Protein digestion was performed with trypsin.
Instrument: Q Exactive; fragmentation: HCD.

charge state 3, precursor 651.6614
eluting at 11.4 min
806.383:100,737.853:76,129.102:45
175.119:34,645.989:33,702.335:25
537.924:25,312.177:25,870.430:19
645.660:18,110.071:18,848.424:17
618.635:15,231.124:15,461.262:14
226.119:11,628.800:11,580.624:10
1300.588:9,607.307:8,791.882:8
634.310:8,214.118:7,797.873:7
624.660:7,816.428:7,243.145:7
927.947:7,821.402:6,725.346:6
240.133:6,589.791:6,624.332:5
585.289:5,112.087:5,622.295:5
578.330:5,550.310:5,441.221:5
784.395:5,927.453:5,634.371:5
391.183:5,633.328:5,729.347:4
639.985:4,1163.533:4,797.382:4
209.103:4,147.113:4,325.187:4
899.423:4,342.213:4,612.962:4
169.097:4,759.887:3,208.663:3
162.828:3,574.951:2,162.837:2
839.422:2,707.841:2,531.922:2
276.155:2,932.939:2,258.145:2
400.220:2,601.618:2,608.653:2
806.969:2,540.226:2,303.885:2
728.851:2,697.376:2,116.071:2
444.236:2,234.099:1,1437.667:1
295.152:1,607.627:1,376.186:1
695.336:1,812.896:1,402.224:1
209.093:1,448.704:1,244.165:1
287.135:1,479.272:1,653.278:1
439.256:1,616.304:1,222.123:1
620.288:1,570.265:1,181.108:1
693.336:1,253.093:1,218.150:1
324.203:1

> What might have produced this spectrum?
{"VNKHAFSGGRDTIEEHR": 0.99}

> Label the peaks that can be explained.
| m/z | ion |
|---|---|
| 175.12 | y1 +R |
| 312.18 | y2 +H |
| 441.22 | y3 +E |
| 570.27 | y4 +E |
| 899.42 | y7 +DTI |
| 628.80 | y11++ |
| 702.34 | y12++ +F |
| 737.85 | y13++ +A |
| 806.38 | y14++ +H |
| 537.92 | y14+++ |
| 870.43 | y15++ +K |
| 580.62 | y15+++ |
| 927.45 | y16++ +N |
| 618.64 | y16+++ |
| 214.12 | b2 +VN |
| 342.21 | b3 +K |
| 479.27 | b4 +H |
| 550.31 | b5 +A |
| 697.38 | b6 +F |
| 585.29 | b11++ |
| 821.40 | b15++ |
| 295.15 | y2-NH3 |
| 620.29 | y11-NH3++ |
| 693.34 | y12-H2O++ |
| 728.85 | y13-H2O++ |
| 729.35 | y13-NH3++ |
| 797.38 | y14-H2O++ |
| 797.87 | y14-NH3++ |
| 324.20 | b3-H2O |
| 325.19 | b3-NH3 |
| 461.26 | b4-H2O |
| 812.90 | b15-NH3++ |
| 645.66 | parent-H2O+++ |
| 645.99 | parent-NH3+++ |
| 181.11 | HA-CO internal |
| 209.10 | HA internal |
| 243.15 | NK internal |
| 110.07 | imm H |
| 112.09 | imm R-NH3 |